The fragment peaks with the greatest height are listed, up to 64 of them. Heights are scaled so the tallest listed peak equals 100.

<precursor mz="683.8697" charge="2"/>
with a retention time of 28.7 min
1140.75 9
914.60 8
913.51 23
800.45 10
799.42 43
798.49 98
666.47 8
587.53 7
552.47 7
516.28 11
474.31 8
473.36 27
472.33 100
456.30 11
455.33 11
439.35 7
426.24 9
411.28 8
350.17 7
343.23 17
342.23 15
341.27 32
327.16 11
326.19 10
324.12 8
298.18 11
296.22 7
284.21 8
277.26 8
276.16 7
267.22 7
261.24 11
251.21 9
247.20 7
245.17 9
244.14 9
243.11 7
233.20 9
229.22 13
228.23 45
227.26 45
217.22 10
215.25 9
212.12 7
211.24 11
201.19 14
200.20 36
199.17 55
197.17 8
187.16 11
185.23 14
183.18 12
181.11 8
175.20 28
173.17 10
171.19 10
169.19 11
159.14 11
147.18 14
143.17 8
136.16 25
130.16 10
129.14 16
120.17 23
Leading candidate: ILNLDPNDPVTR, 0.99
Molecular formula: C59H99N17O20 | Calculated mass: 1365.7252 Da | Intensity explained: 48% | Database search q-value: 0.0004 | Observed mass: 1365.725 Da | Order not fixed by the main ion series: P9-V10
Fragment ions: y1 +R 175.20 | y2 +T 276.16 | y4 +PV 472.33 | y5 +D 587.53 | y7 +PN 798.49 | y8 +D 913.51 | y10 +NL 1140.75 | b2 +IL 227.26 | b3 +N 341.27 | b6 +LDP 666.47 | y4-NH3 455.33 | b3-NH3 324.12 | b5-NH3 552.47 | a2 199.17 | y4 isotope 473.36 | y7 isotope 799.42 | y8 isotope 914.60

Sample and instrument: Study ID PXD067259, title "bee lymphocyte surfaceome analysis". Species: Apis mellifera. The study maps the cell surface proteome (surfaceome) of honey bee hemocytes to catalogue proteins that mediate immune cell interactions. Hemocytes were shaved with trypsin to release surface peptides, which were analysed by shotgun proteomics alongside transcriptomics. The sample: material: hemocytes; extract: cell-surface tryptic shaving peptides. Proteins were subjected to digestion with trypsin. Which instrument and fragmentation? Orbitrap Exploris 240 and HCD. Low-resolution MS/MS; allow 0.5 m/z on fragment masses.